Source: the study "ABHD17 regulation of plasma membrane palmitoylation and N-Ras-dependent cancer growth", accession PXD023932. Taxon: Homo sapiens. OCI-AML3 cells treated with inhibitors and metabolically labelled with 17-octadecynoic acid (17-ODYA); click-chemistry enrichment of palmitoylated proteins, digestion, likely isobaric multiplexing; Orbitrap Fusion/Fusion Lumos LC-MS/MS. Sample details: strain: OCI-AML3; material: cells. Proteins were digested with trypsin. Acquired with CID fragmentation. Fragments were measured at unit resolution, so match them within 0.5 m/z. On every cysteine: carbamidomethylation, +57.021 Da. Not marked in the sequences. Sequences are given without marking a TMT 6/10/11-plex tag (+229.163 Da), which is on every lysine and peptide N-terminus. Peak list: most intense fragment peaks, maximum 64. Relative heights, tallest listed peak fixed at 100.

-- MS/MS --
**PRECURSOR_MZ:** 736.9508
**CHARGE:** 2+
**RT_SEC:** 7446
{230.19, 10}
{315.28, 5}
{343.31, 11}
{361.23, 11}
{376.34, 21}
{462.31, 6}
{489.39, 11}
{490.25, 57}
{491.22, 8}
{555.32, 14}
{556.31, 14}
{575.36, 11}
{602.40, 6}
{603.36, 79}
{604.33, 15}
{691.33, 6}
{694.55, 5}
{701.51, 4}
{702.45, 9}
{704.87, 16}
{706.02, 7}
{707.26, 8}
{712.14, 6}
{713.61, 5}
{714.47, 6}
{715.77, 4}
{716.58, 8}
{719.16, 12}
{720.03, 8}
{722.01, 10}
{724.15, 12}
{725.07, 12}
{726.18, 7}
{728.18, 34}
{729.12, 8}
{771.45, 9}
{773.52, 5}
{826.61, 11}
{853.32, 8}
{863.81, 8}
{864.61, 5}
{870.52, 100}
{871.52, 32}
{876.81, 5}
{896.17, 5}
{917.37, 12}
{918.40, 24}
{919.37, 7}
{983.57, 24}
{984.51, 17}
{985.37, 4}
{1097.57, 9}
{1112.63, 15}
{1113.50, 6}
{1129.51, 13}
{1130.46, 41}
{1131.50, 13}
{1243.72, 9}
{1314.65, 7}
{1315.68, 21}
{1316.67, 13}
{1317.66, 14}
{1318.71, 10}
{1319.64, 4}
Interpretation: MELPAVNLK (prob. 0.99)
Modified residues: only the fixed ones | Calculated mass: 1471.8838 Da | Cleavages seen: 7 of 8 | Protein: Type-1 angiotensin II receptor-associated protein (AGTRAP, Q6RW13) | Measured neutral mass: 1471.887 Da | Order not shown by the fragments: V6-N7
Assigned peaks: 361.23 (b1); 376.34 (y1); 462.31 (a2); 489.39 (y2); 490.25 (b2); 491.22 (b2 isotope); 575.36 (a3); 603.36 (y3 or b3); 702.45 (y4); 728.18 (precursor-H2O++); 771.45 (b5); 773.52 (y5); 870.52 (y6); 871.52 (y6 isotope); 983.57 (y7); 1097.57 (b8); 1112.63 (y8); 1113.50 (y8 isotope)